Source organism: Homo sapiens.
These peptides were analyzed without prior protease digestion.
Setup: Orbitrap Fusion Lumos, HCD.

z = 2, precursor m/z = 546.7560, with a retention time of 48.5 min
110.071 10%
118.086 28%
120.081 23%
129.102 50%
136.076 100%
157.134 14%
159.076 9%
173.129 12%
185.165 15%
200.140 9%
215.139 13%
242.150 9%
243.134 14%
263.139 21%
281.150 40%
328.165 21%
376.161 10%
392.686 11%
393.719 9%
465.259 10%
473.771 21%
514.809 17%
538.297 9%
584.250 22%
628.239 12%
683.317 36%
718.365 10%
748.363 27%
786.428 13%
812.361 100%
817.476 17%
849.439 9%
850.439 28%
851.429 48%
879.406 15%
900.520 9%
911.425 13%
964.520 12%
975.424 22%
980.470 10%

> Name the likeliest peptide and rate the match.
ALDHM[Oxidation]VEYV
Certainty: 0.99

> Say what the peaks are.
b7 at 812.361, immonium Y at 136.076, y2 at 281.150, b6 at 683.317, y1 at 118.086, b7-64 at 748.363, b5 at 584.250, b8 at 975.424, y2-18 at 263.139, a2 at 157.134, b8-64 at 911.425, immonium H at 110.071

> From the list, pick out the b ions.
b5, b6, b7 and b8.

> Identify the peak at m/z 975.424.
Assignment for m/z 975.424: b8, i.e. the first 8 residues (ALDHMVEY), charge 1+.